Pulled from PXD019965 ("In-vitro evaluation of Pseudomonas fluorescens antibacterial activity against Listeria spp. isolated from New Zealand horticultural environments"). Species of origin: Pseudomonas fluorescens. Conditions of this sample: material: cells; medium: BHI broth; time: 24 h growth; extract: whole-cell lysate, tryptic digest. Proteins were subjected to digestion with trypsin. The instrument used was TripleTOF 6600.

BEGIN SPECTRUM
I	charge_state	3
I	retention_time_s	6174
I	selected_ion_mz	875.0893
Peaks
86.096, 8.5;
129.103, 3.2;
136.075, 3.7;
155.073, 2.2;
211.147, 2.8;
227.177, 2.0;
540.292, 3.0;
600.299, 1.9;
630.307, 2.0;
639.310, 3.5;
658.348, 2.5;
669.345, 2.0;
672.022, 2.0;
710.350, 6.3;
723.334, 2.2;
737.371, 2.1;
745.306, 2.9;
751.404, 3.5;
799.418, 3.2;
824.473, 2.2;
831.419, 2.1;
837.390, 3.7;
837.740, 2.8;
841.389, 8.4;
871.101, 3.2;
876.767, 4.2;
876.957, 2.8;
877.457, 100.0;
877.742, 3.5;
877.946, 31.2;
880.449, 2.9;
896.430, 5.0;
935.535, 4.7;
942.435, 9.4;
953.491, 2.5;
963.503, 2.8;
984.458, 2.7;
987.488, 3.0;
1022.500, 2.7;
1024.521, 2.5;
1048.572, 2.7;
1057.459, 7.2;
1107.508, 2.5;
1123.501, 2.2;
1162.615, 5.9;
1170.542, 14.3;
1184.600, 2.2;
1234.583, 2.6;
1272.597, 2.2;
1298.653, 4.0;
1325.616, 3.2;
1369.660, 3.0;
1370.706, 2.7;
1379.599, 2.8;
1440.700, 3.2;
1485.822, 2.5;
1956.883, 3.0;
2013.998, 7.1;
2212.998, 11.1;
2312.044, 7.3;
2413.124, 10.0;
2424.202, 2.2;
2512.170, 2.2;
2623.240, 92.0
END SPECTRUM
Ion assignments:
* 639.310 = y5
* 710.350 = y6 +A
* 841.389 = y7 +M
* 942.435 = y8 +T
* 1057.459 = y9 +D
* 1170.542 = y10 +L
* 1298.653 = y11 +K
* 1369.660 = y12 +A
* 1440.700 = y13 +A
* 896.430 = y16(2+) +MGY
* 2212.998 = y19 +EEY
* 2312.044 = y20 +V
* 2413.124 = y21 +T
* 837.390 = y22(3+) +P
* 211.147 = b2 +LP
* 669.345 = b6
* 1325.616 = b12
* 984.458 = b18-NH3(2+)
* 2623.240 = p
* 86.096 = L/I immonium
* 136.075 = Y immonium
Peptide: LPTVEEYMGYAAKLDTMASDVYR
Chance of being right: 99%
Modified residues: none; Chemical formula: C116H179N27O38S2; Precursor mass error: +4.4 ppm; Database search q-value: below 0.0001; Precursor neutral mass: 2622.246 Da